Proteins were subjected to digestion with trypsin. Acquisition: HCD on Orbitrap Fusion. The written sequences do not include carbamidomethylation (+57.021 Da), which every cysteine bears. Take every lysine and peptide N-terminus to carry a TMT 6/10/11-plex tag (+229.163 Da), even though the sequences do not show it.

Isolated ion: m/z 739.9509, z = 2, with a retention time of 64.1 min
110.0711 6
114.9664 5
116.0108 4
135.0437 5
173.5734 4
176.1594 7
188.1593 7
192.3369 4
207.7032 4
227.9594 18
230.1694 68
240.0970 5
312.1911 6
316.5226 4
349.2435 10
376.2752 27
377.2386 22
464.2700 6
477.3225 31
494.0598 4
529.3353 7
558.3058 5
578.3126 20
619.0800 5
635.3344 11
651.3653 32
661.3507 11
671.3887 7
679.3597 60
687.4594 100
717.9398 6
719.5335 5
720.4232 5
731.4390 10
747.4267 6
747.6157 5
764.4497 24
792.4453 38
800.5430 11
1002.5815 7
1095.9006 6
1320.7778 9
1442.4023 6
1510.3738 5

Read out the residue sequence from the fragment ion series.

The precursor sits at m/z 739.9509 with charge 2+, so the neutral mass is 1477.887 Da.

y ladder from the C-terminus, baseline water + proton = 19.018:
y1 376.2752: +357.2574 = K(+229.16)
y2 477.3225: +101.0473 = T
y4 687.4594: +210.1369 = possibly L/I + P
y5 800.5430: +113.0836 = L/I
Last y ion to MH+: 678.35 = a gap of unknown composition

In the b series, reading runs from the N-terminus and begins at a proton (1.007):
b1 377.2386: +376.2313 = F with the terminal +229.16
b2 464.2700: +87.0314 = S
b3 578.3126: +114.0426 = N
b4 679.3597: +101.0471 = T
b5 792.4453: +113.0856 = L/I
b7 1002.5815: +210.1362 = possibly L/I + P
The whole peptide (MH+ - H2O) lies 458.30 above the last b ion, matching possibly K(+229.16) + T

Sequence with mass gaps: FSNTL{210.1362}TK. Mass does not tell L from I, so L stands for either.

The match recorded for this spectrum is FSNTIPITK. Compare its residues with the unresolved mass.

The gap of 210.1362 is PI, calculated 210.137.
The peptide's calculated mass is 1477.891 Da.

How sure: 0.99
Ions assigned: 376.2752 -> y1, 477.3225 -> y2, 687.4594 -> y4, 800.5430 -> y5, 377.2386 -> b1, 464.2700 -> b2, 578.3126 -> b3, 679.3597 -> b4, 792.4453 -> b5, 1002.5815 -> b7, 661.3507 -> b4-H2O, 349.2435 -> a1, 651.3653 -> a4, 764.4497 -> a5, 731.4390 -> parent-NH3++, 312.1911 -> int(TIP), 230.1694 -> intact tag